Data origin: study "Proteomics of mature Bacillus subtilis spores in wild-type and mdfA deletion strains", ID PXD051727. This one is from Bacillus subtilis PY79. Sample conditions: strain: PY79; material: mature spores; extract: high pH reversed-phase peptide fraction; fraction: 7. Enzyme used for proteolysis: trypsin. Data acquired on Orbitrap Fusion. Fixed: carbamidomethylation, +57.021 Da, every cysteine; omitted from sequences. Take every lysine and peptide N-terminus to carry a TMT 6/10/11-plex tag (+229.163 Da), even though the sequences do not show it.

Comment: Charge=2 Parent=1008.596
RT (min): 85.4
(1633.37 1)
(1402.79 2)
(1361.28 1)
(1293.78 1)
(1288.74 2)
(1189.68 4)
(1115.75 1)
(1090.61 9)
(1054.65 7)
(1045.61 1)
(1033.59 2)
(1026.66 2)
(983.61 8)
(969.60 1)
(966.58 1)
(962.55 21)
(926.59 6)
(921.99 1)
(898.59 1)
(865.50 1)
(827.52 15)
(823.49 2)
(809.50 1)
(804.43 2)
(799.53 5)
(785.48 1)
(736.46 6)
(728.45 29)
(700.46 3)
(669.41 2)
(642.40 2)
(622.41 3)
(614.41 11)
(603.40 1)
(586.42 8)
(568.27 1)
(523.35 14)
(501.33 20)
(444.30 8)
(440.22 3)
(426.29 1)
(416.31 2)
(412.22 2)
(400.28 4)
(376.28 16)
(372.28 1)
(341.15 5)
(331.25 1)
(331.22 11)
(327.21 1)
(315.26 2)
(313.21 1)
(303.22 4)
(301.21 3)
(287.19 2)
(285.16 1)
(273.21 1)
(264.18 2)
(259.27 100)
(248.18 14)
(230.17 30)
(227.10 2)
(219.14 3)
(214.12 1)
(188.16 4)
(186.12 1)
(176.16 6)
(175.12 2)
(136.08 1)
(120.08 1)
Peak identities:
| m/z | ion |
|---|---|
| 376.28 | y1 +K |
| 523.35 | y2 +F |
| 622.41 | y3 +V |
| 736.46 | y4 +N |
| 865.50 | y5 +E |
| 962.55 | y6 +P |
| 1033.59 | y7 +A |
| 1090.61 | y8 +G |
| 1189.68 | y9 +V |
| 1288.74 | y10 +V |
| 1402.79 | y11 +N |
| 331.22 | b1 +T |
| 444.30 | b2 +L |
| 501.33 | b3 +G |
| 614.41 | b4 +I |
| 728.45 | b5 +N |
| 827.52 | b6 +V |
| 926.59 | b7 +V |
| 983.61 | b8 +G |
| 1054.65 | b9 +A |
| 426.29 | b2-H2O |
| 809.50 | b6-H2O |
| 966.58 | b8-NH3 |
| 303.22 | a1 |
| 416.31 | a2 |
| 586.42 | a4 |
| 700.46 | a5 |
| 799.53 | a6 |
| 1026.66 | a9 |
| 186.12 | int. NV-CO |
| 214.12 | int. NV |
| 227.10 | int. PE |
| 285.16 | int. GIN |
| 327.21 | int. INV |
| 341.15 | int. PEN |
| 440.22 | int. PENV |
| 120.08 | immonium F |
| 230.17 | tag ion |
Rank 1: TLGINVVGAPENVFK
Probability: 99%
Mods: only the fixed ones
Molecular formula: C87[13C]8H156N20[15N]2O25
Calculated monoisotopic mass: 2015.1821 Da
Matched intensity: 61%
Species: Bacillus subtilis